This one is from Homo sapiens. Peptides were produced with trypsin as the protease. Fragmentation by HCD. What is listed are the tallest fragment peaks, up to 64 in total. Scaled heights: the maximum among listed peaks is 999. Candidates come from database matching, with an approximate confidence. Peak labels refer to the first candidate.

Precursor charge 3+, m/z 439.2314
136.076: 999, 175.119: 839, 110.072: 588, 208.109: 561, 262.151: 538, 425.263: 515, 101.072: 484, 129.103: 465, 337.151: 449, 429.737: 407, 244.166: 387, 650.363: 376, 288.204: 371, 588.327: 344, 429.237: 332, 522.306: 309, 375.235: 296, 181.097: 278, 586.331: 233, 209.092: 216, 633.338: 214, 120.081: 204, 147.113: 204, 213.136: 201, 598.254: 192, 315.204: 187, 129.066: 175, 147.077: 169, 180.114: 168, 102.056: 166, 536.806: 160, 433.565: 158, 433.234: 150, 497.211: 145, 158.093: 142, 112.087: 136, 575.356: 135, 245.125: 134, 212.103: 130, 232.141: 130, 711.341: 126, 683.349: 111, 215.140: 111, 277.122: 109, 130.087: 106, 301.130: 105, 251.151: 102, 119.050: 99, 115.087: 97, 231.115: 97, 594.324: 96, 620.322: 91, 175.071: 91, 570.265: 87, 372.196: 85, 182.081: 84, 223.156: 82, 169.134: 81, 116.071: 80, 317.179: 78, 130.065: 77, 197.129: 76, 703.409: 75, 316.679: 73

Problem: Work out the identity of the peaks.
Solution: 175.119 = y1, 288.204 = y2, 425.263 = y3, 213.136 = y3++, 588.327 = y4, 536.806 = y8++, 594.324 = y9++, 158.093 = y1-NH3, 497.211 = b4-NH3, 598.254 = b5-NH3, 711.341 = b6-NH3, 101.072 = a1, 433.234 = precursor-H2O+++, 110.072 = imm. H, 112.087 = imm. R-NH3, 136.076 = imm. Y, 433.565 = precursor-H2O+++ iso1

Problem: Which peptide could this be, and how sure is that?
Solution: QDNRTLYHLR (90%)

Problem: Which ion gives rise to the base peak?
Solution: m/z 136.076 corresponds to imm. Y, i.e. the immonium ion of tyrosine.

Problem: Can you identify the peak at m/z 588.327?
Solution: Assignment for m/z 588.327: y4, i.e. the last 4 residues (YHLR), charge 1+.

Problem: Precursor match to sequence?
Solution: The theoretical value, m/z 439.2337, yields a relative error of -5.2 ppm.